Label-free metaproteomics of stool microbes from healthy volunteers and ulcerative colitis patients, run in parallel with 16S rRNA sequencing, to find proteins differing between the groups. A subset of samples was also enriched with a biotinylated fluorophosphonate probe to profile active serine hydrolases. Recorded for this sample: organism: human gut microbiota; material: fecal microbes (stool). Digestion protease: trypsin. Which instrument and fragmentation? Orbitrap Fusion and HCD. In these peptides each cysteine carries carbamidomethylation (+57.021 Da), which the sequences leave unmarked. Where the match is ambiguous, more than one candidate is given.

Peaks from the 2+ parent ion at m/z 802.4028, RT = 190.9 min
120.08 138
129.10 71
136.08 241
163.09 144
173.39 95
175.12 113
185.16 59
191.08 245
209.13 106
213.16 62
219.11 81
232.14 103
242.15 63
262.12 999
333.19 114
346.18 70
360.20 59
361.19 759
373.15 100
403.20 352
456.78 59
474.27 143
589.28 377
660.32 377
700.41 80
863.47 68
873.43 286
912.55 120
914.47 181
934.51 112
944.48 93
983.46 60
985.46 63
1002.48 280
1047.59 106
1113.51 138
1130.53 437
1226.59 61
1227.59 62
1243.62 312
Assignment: (carb)-FAVLQENVAWGNGR 0.90
Modified residues: carbamylation on the N-terminus; Monoisotopic mass: 1602.7903 Da; Precursor error: +0.5 ppm; Matched intensity: 78%; Bonds covered: 12 of 13; Measured neutral mass: 1602.791 Da; Order not fixed by the main ion series: N7-V8
Annotation: 120.08 F immonium | 163.09 a1 | 175.12 y1 | 185.16 internal VL-CO | 191.08 b1 | 213.16 internal VL | 232.14 y2 | 242.15 internal LQ | 262.12 b2 | 333.19 a3 | 346.18 y3 | 361.19 b3 | 403.20 y4 | 474.27 b4 | 589.28 y5 | 660.32 y6 | 873.43 y8 | 944.48 b8 | 1002.48 y9 | 1113.51 y10-NH3 | 1130.53 y10 | 1226.59 y11-NH3 | 1227.59 y11-NH3 isotope | 1243.62 y11